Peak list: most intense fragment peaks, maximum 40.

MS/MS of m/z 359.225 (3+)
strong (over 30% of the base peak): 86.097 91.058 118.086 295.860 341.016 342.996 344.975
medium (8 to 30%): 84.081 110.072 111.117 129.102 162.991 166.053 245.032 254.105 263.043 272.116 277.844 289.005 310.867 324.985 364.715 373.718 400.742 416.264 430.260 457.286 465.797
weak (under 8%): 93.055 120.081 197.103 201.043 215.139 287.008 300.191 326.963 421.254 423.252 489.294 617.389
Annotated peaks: 118.086: y1 +V, 489.294: b4, 617.389: b5 +K, 373.718: b6(2+) +E, 430.260: b7(2+) +I, 197.103: b2-NH3, 300.191: b5-H2O(2+), 364.715: b6-H2O(2+), 421.254: b7-H2O(2+), 84.081: imm(K-NH3), 86.097: imm(L/I), 120.081: imm(F)
Rank 1: GRFKKEIVV - very high, 99%
Molecular formula: C50H86N14O12
Theoretical neutral mass: 1074.6550 Da
Matched intensity: 27%
Bond coverage: 5 of 8
Neutral mass: 1074.653 Da

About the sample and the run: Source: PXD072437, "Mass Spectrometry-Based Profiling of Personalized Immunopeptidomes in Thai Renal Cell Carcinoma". Derived from Homo sapiens. Experimental condition: material: kidney tumour tissue; clinical group: renal cell carcinoma; extract: HLA class I immunopeptides (W6/32 immunoprecipitation); fraction: 1. No digest: the peptides were measured without adding a protease. MS used: Q Exactive HF.